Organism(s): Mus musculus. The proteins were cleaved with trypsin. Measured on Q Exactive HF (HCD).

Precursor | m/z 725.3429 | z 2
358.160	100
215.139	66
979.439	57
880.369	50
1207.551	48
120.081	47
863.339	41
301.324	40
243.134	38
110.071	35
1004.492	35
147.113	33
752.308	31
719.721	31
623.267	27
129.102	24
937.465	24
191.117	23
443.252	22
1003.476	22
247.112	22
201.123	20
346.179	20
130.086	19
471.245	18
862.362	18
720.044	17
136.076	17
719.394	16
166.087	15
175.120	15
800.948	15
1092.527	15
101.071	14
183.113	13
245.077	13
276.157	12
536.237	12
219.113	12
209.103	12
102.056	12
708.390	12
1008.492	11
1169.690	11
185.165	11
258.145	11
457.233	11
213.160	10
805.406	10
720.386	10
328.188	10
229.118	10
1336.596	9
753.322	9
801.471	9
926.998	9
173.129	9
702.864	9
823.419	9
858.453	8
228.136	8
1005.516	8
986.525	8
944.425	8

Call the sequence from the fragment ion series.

The neutral mass calculated from the precursor m/z 725.3429 and charge 2+ is 1448.671 Da.

We read the y series from the C-terminus, starting from water plus a proton (19.018):
y1 147.113: +128.095 = K
y2 276.157: +129.044 = E
y4 536.237: +260.080 = a gap that fits E + M (order open)
y5 623.267: +87.030 = S
y6 752.308: +129.041 = E
y7 880.369: +128.061 = Q
y8 979.439: +99.070 = V
y9 1092.527: +113.088 = L/I
y10 1207.551: +115.024 = D
y11 1336.596: +129.045 = E
From the last y ion to the whole peptide (MH+): 113.08 = L/I

Take a proton (1.007) as the start and read the b series from the N-terminus:
b2 243.134: +242.127 = a gap that fits E + L/I, or K + N (order open)
b3 358.160: +115.026 = D
b4 471.245: +113.085 = L/I

Partial sequence: LEDLVQES[260.080 Da]EK. Read L as L or I.

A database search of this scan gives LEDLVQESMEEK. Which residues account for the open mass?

260.080: ME, 260.083 by calculation
The peptide's calculated mass is 1448.670 Da.

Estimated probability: 99%
Identified fragments:
y1 +K: 147.113
y2 +E: 276.157
y4 +ME: 536.237
y5 +S: 623.267
y6 +E: 752.308
y7 +Q: 880.369
y8 +V: 979.439
y9 +L: 1092.527
y10 +D: 1207.551
y11 +E: 1336.596
b2 +LE: 243.134
b3 +D: 358.160
b4 +L: 471.245
y1-H2O: 129.102
y1-NH3: 130.086
y2-H2O: 258.145
y7-H2O: 862.362
y7-NH3: 863.339
a2: 215.139
a4: 443.252
int. LV-CO: 185.165
int. DL-CO: 201.123
int. LV: 213.160
int. VQ: 228.136
int. DL: 229.118
int. ED: 245.077
int. DLV: 328.188
Q immonium: 101.071
E immonium: 102.056